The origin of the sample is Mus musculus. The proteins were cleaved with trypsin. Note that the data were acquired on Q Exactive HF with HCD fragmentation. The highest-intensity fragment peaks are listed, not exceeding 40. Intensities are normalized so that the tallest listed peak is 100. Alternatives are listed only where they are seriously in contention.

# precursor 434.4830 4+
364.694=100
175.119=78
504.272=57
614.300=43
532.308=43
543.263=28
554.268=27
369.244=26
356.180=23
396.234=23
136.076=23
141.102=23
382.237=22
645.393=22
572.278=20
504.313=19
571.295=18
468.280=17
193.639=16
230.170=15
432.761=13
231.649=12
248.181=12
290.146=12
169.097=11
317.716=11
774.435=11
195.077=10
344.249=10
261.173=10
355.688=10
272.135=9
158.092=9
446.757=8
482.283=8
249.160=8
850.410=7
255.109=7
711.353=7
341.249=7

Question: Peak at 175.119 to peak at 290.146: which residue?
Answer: A difference of 115.027 is observed; it matches aspartate (D), residue mass 115.027.

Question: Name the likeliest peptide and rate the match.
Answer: [+229.1629]-RYIETDPANRDR (0.99)

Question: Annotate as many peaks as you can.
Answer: y1 = 175.119 | y2 = 290.146 | y6(2+) = 364.694 | b1(2+) = 193.639 | b4(2+) = 396.234 | b5(2+) = 446.757 | b6(2+) = 504.272 | y1-NH3 = 158.092 | y2-H2O = 272.135 | y4-NH3 = 543.263 | y5-NH3 = 614.300 | y6-NH3 = 711.353 | y6-H2O(2+) = 355.688 | y6-NH3(2+) = 356.180 | b2-NH3 = 532.308 | b3-NH3 = 645.393 | b4-NH3 = 774.435 | int. PA-CO = 141.102 | int. PA = 169.097 | int. PANRD = 554.268 | immonium Y = 136.076 | tag ion = 230.170

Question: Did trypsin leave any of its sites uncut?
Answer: No cut occurred after R1 and R10, so the count is 2.